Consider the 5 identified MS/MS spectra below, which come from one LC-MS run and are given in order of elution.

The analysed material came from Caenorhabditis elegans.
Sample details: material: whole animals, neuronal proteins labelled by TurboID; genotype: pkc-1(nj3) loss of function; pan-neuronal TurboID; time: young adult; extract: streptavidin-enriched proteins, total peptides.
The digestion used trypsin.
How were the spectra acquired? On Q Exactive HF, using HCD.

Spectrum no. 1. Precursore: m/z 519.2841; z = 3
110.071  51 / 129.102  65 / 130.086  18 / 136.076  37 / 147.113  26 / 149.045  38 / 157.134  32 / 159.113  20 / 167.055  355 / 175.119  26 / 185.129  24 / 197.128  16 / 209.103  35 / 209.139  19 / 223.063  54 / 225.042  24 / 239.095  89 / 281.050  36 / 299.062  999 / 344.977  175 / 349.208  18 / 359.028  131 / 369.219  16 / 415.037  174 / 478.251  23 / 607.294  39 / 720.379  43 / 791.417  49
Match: AHKEISVAIEETTK
Estimated probability: 0.90
Error: +3.3 ppm
Protein's organism: Caenorhabditis elegans
Precursor neutral mass: 1554.830 Da
Order not fixed by the main ion series: A1-H2, K3-V7
Peak identities:
110.071  51 <Imm-H> / 129.102  65 <y1-H2O> / 130.086  18 <y1-NH3> / 136.076  37 <n/a> / 147.113  26 <y1> / 149.045  38 <n/a> / 157.134  32 <n/a> / 159.113  20 <n/a> / 167.055  355 <n/a> / 175.119  26 <n/a> / 185.129  24 <n/a> / 197.128  16 <n/a> / 209.103  35 <b2> / 209.139  19 <n/a> / 223.063  54 <n/a> / 225.042  24 <n/a> / 239.095  89 <n/a> / 281.050  36 <n/a> / 299.062  999 <n/a> / 344.977  175 <n/a> / 349.208  18 <y3> / 359.028  131 <n/a> / 369.219  16 <n/a> / 415.037  174 <n/a> / 478.251  23 <y4> / 607.294  39 <y5> / 720.379  43 <y6> / 791.417  49 <y7>

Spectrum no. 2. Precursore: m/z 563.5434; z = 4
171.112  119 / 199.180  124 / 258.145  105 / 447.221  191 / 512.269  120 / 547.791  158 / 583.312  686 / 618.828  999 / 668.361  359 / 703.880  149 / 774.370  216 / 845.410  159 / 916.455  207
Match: KREPAGGNAAAAAAVAAAQQGDQK
Estimated probability: 0.90
Error: -0.9 ppm
Protein's organism: Caenorhabditis elegans
Precursor neutral mass: 2250.144 Da
Order not fixed by the main ion series: K1-A11, A18-Q20, G21-K24
Peak identities:
171.112  119 <int(AV)> / 199.180  124 <n/a> / 258.145  105 <y2-NH3> / 447.221  191 <y4> / 512.269  120 <b11++> / 547.791  158 <b12++> / 583.312  686 <b13++> / 618.828  999 <b14++> / 668.361  359 <b15++> / 703.880  149 <b16++> / 774.370  216 <y7> / 845.410  159 <y8> / 916.455  207 <y9>

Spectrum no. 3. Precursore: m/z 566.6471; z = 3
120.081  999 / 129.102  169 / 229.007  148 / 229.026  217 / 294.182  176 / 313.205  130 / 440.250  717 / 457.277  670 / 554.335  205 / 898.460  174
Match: KTLNPVFNETFIFK
Estimated probability: 0.90
Error: +0.4 ppm
Protein's organism: Caenorhabditis elegans
Precursor neutral mass: 1696.919 Da
Order not fixed by the main ion series: K1-N4, V6-F7, N8-I12, F13-K14
Peak identities:
120.081  999 <Imm-F> / 129.102  169 <y1-H2O> / 229.007  148 <n/a> / 229.026  217 <n/a> / 294.182  176 <y2> / 313.205  130 <n/a> / 440.250  717 <b4-NH3> / 457.277  670 <b4> / 554.335  205 <b5> / 898.460  174 <y7>

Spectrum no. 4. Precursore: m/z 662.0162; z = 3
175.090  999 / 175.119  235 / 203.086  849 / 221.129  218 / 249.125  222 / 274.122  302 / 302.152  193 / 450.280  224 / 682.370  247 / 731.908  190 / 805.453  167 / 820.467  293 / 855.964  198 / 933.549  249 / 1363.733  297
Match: MAATFVGNSTAIQELFKR
Estimated probability: 0.99
Error: +1.0 ppm
Precursor neutral mass: 1983.027 Da
Order not fixed by the main ion series: M1-A2, T4-F5, G7-A11, Q13-L15, F16-K17
Peak identities:
175.090  999 <a2> / 175.119  235 <y1> / 203.086  849 <b2> / 221.129  218 <int(TF-CO)> / 249.125  222 <int(TF)> / 274.122  302 <b3> / 302.152  193 <n/a> / 450.280  224 <y3> / 682.370  247 <y12++> / 731.908  190 <y13++> / 805.453  167 <n/a> / 820.467  293 <y6> / 855.964  198 <y15++> / 933.549  249 <y7> / 1363.733  297 <y12>

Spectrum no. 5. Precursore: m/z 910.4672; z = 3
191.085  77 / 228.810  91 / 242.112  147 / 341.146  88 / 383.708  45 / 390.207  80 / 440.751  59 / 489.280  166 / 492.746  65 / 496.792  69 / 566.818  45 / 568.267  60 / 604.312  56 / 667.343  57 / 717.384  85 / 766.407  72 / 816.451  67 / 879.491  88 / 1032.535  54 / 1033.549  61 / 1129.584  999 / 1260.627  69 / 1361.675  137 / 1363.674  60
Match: SMPQDVQVVLLSATMPSEVLDVTNR
Estimated probability: 0.90
Error: +0.8 ppm
Precursor neutral mass: 2728.380 Da
Order not fixed by the main ion series: S1-A13, S17-E18, T23-R25
Peak identities:
191.085  77 <a2> / 228.810  91 <n/a> / 242.112  147 <n/a> / 341.146  88 <int(PQD)> / 383.708  45 <n/a> / 390.207  80 <y3> / 440.751  59 <n/a> / 489.280  166 <y4> / 492.746  65 <n/a> / 496.792  69 <n/a> / 566.818  45 <n/a> / 568.267  60 <n/a> / 604.312  56 <y5> / 667.343  57 <int(PQDVQV)> / 717.384  85 <y6> / 766.407  72 <n/a> / 816.451  67 <y7> / 879.491  88 <n/a> / 1032.535  54 <y9> / 1033.549  61 <n/a> / 1129.584  999 <y10> / 1260.627  69 <y11> / 1361.675  137 <y12> / 1363.674  60 <n/a>